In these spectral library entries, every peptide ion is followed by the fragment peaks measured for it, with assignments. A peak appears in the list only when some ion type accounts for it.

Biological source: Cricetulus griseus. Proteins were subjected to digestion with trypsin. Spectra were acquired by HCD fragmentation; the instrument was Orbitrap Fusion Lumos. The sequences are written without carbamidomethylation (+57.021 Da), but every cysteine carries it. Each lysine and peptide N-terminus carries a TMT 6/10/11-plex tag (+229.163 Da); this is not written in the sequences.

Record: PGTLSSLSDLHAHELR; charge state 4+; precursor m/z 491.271
> 158.093|8 [y1-NH3]
> 175.119|35 [y1]
> 230.170|48 [cleaved tag]
> 277.656|23 [y4++]
> 288.203|65 [y2]
> 313.175|10 [y5++]
> 338.147|13 [AHE internal]
> 381.705|27 [y6++]
> 417.246|31 [y3]
> 438.246|10 [y7++]
> 537.279|9 [y4-NH3]
> 554.306|65 [y4]
> 608.316|7 [y5-NH3]
> 625.342|100 [y5]
> 762.401|32 [y6]
> 875.486|27 [y7]
> 1259.651|8 [y11-H2O]
> 1346.682|18 [y12-H2O]
Confidence in the match: almost certain